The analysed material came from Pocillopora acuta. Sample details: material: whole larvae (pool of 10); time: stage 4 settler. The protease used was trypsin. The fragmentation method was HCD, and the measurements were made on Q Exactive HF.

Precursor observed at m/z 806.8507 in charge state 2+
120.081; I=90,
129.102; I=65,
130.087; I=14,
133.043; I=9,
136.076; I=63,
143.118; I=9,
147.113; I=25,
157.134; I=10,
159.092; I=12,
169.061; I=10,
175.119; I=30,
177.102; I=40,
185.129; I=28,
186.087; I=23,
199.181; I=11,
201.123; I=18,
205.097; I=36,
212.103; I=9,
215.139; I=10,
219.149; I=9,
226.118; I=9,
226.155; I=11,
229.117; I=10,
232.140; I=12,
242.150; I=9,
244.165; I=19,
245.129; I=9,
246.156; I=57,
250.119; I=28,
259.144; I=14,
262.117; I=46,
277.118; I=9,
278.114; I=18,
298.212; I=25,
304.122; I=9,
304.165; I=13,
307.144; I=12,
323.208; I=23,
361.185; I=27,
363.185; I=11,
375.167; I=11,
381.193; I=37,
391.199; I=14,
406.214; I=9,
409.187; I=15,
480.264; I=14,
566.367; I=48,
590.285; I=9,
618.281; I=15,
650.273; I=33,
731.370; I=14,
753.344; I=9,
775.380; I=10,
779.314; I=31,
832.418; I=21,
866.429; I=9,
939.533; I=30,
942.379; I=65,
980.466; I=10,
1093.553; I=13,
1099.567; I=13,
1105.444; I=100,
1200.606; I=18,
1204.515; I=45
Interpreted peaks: y1 175.12, y2 246.16, y3 361.19, y6 650.27, y7 779.31, y8 942.38, y9 1105.44, y10 1204.52, b2 205.10, b3 262.12, b4 409.19, a2 177.10, a4 381.19, int(GFV) 304.17, immonium F 120.08, immonium Y 136.08
Shortlist:
  GFGFVYYESSDDAR (confident)
PTMs: none
Intensity explained: 49%
Order not fixed by the main ion series: G1-F2, S9-D11